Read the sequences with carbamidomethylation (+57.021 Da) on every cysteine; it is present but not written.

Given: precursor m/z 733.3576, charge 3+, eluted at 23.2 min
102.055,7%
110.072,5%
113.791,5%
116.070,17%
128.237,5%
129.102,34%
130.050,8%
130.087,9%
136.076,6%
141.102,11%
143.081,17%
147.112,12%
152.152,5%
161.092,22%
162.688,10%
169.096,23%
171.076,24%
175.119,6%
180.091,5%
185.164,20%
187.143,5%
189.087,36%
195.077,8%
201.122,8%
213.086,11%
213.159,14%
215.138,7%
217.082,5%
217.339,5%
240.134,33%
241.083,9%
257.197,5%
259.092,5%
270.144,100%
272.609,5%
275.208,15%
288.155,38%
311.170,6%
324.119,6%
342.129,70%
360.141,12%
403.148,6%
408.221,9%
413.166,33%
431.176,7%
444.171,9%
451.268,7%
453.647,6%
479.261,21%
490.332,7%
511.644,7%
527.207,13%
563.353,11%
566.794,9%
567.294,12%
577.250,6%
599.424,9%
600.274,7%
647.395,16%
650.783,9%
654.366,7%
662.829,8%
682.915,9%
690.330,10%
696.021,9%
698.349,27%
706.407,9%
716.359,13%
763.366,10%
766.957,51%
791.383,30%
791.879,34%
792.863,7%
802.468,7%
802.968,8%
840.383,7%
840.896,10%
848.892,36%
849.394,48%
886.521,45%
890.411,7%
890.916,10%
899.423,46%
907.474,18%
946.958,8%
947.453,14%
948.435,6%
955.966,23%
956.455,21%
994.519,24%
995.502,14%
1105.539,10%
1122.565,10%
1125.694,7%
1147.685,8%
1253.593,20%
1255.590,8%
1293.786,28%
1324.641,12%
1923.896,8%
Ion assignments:
147.112 → y1 +K
275.208 → y2 +K
490.332 → y4 +SK
706.407 → y6 +SE
907.474 → y8 +SN
994.519 → y9 +S
1122.565 → y10 +Q
1253.593 → y11 +M
1324.641 → y12 +A
662.829 → y12(2+)
698.349 → y13(2+) +A
791.383 → y15(2+) +GE
848.892 → y16(2+) +N(deam)
899.423 → y17(2+) +T
955.966 → y18(2+) +L
189.087 → b2 +ST
288.155 → b3 +V
1923.896 → b19
129.102 → y1-18
130.087 → y1-17
257.197 → y2-18
1105.539 → y10-17
840.383 → y16-17(2+)
890.411 → y17-18(2+)
890.916 → y17-17(2+)
946.958 → y18-18(2+)
947.453 → y18-17(2+)
171.076 → b2-18
270.144 → b3-18
161.092 → a2
403.148 → internal TN(deam)GE
102.055 → imm(E)
791.879 → y15(2+)+i
849.394 → y16(2+)+i
Rank 1: STVLTN(deam)GEAAMQSSNSESKKK (confidence 95%)
PTMs: deamidation on N6
Calculated monoisotopic mass: 2197.0532 Da
Mass error: -1.0 ppm
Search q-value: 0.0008
From protein: ATP-dependent RNA helicase DDX18 (DDX18, Q9NVP1)
Position in protein: 90-110
Order not fixed by the main ion series: S1-T2, G7-E8, S14-N15, S16-E17, S18-K19

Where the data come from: The origin of the sample is Homo sapiens. Protein digestion was performed with trypsin. Instrument used: Orbitrap Exploris 240. Fragmentation used: HCD.